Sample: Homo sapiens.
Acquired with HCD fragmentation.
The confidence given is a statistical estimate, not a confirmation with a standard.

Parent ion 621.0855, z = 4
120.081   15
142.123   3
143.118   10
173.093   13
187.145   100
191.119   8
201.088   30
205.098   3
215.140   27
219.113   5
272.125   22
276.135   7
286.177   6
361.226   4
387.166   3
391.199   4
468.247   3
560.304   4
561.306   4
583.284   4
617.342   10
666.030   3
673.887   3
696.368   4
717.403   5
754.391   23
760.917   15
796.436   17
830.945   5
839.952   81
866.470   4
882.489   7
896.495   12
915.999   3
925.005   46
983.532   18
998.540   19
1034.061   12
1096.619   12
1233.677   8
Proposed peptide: TIAEAFGISASSLHLTKPTFFSR
How sure: 99%
PTMs: none
Molecular formula: C114H177N29O33
Error: +2.6 ppm
Intensity explained: 93%
Cleavages seen: 16 of 22
Taxon: Homo sapiens
Peak annotations: 754.391 = y6+ | 882.489 = y7+ | 983.532 = y8+ | 1096.619 = y9+ | 1233.677 = y10+ | 617.342 = y10++ | 673.887 = y11++ | 717.403 = y12++ | 760.917 = y13++ | 796.436 = y14++ | 839.952 = y15++ | 560.304 = y15+++ | 896.495 = y16++ | 925.005 = y17++ | 998.540 = y18++ | 666.030 = y18+++ | 1034.061 = y19++ | 215.140 = b2+ | 286.177 = b3+ | 830.945 = y15-H2O++ | 915.999 = y17-H2O++ | 468.247 = b5-H2O+ | 187.145 = a2+ | 173.093 = internal AE-CO | 191.119 = internal AF-CO | 201.088 = internal AE | 205.098 = internal FG | 219.113 = internal AF | 272.125 = internal AEA | 276.135 = internal AFG | 120.081 = F immonium